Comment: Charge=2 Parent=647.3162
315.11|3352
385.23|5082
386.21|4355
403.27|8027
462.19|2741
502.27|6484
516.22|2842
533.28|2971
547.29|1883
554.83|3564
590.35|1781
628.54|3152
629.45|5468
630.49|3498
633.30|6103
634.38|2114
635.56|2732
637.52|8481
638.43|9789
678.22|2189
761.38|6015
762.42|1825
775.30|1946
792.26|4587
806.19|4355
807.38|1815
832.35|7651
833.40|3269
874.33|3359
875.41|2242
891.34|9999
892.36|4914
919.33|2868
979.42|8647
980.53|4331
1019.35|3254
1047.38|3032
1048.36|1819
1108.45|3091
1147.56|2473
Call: NAEFAQMVQQK
Match confidence: 0.99
Elemental formula: C55H88N16O18S | Matched intensity: 70% | Bond coverage: 10 of 10 | Measured neutral mass: 1292.618 Da
Fragment matches: b(3)+ (315.11) | y(3)-H2O+ (385.23) | y(3)+ (403.27) | b(4)+ (462.19) | y(4)+ (502.27) | b(5)-NH3+ (516.22) | b(5)+ (533.28) | y(9)++ (554.83) | y(10)++ (590.35) | y(5)+ (633.30) | y(5)+ isotope (634.38) | precursor-H2O++ (638.43) | y(6)+ (761.38) | y(6)+ isotope (762.42) | b(7)-NH3+ (775.30) | b(7)+ (792.26) | y(7)+ (832.35) | y(7)+ isotope (833.40) | b(8)+ (891.34) | b(8)+ isotope (892.36) | y(8)+ (979.42) | y(8)+ isotope (980.53) | b(9)+ (1019.35) | y(9)+ (1108.45) | b(10)+ (1147.56)

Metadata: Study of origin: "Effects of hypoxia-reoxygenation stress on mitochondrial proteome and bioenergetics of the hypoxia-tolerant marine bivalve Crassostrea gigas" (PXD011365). The sample was obtained from Magallana gigas. The sample: material: gill mitochondria; extract: phosphoprotein-enriched mitochondrial proteins. The protease used was trypsin. Fragment masses are of low resolution, good to about 0.5 m/z.